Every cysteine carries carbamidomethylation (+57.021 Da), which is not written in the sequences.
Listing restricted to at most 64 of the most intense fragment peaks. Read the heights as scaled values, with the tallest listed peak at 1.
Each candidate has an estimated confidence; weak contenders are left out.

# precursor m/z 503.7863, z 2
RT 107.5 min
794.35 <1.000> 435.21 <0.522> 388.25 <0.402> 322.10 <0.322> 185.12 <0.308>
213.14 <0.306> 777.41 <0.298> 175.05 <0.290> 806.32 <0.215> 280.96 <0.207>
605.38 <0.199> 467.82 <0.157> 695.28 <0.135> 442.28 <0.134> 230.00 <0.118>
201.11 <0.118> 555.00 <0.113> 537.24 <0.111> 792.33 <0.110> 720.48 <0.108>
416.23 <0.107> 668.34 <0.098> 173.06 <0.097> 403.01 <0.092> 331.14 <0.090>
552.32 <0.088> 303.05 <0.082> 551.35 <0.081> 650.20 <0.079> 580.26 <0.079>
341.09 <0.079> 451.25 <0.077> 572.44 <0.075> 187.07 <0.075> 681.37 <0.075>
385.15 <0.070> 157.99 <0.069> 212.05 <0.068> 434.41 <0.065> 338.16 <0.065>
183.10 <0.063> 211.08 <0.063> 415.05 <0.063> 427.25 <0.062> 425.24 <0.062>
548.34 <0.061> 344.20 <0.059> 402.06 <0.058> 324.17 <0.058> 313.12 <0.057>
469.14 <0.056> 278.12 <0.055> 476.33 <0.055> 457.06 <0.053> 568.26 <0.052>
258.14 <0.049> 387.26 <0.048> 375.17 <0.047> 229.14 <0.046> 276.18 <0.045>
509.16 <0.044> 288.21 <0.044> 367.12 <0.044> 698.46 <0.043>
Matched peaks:
m/z 157.99: y1-NH3
m/z 175.05: y1
m/z 185.12: a2
m/z 213.14: b2
m/z 338.16: y2
m/z 427.25: b4
m/z 451.25: y3
m/z 580.26: y4
m/z 695.28: y5
m/z 777.41: y6-NH3
m/z 794.35: y6
Best candidate: LVVDELYR
Probability correct: 0.99
Other possibilities: none found
Molecular formula: C46H75N11O14; Theoretical neutral mass: 1005.5495 Da; Error: +8.5 ppm; Explained intensity: 33%; Bonds covered: 6 of 7; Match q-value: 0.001; Observed mass: 1005.558 Da; Stretches of unproven order: L1-V2

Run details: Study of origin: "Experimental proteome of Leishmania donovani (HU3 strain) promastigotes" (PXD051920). Taxonomy: Leishmania donovani. Recorded for this sample: strain: HU3; material: promastigote cells; time: mid-logarithmic growth phase; medium: RPMI with 10% fetal bovine serum and hemin. Proteolytic enzyme: trypsin. For these measurements the instrument was LTQ Orbitrap Velos. Expect fragment mass errors of up to 0.5 m/z.